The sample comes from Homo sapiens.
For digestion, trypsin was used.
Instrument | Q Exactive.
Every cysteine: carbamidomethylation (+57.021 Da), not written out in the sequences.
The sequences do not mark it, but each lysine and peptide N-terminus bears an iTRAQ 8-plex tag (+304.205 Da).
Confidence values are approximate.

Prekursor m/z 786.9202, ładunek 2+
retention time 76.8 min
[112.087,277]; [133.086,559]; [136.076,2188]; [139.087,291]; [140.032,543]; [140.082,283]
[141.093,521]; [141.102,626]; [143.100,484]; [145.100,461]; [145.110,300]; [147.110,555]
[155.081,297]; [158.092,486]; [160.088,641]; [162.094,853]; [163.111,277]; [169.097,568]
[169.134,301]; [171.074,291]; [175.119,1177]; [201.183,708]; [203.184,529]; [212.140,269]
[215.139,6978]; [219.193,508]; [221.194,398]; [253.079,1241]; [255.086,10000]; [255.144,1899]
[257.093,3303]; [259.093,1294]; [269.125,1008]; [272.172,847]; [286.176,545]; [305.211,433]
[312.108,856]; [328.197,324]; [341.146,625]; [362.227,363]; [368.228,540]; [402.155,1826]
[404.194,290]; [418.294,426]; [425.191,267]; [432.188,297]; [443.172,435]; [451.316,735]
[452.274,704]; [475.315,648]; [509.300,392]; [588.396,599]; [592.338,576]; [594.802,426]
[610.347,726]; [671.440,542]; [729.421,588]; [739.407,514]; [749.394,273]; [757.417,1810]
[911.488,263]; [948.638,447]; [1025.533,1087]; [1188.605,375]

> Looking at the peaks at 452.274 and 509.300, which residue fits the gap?
It works out to 57.026, which fits glycine (G) (residue mass 57.021).

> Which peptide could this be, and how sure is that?
FGTFPGNYVAPV 99%

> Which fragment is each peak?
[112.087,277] ?; [133.086,559] ?; [136.076,2188] imm Y; [139.087,291] ?; [140.032,543] ?; [140.082,283] ?
[141.093,521] ?; [141.102,626] ?; [143.100,484] ?; [145.100,461] ?; [145.110,300] ?; [147.110,555] ?
[155.081,297] ?; [158.092,486] ?; [160.088,641] ?; [162.094,853] ?; [163.111,277] ?; [169.097,568] ?
[169.134,301] ?; [171.074,291] ?; [175.119,1177] ?; [201.183,708] ?; [203.184,529] ?; [212.140,269] ?
[215.139,6978] y2; [219.193,508] ?; [221.194,398] ?; [253.079,1241] ?; [255.086,10000] ?; [255.144,1899] ?
[257.093,3303] ?; [259.093,1294] ?; [269.125,1008] PGN internal; [272.172,847] ?; [286.176,545] y3; [305.211,433] cleaved tag
[312.108,856] ?; [328.197,324] ?; [341.146,625] ?; [362.227,363] ?; [368.228,540] ?; [402.155,1826] ?
[404.194,290] ?; [418.294,426] ?; [425.191,267] ?; [432.188,297] PGNY internal; [443.172,435] ?; [451.316,735] ?
[452.274,704] b1; [475.315,648] ?; [509.300,392] b2; [588.396,599] ?; [592.338,576] b3-18; [594.802,426] ?
[610.347,726] b3; [671.440,542] ?; [729.421,588] a4; [739.407,514] b4-18; [749.394,273] ?; [757.417,1810] b4
[911.488,263] b6; [948.638,447] ?; [1025.533,1087] b7; [1188.605,375] b8

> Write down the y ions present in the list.
y2 and y3.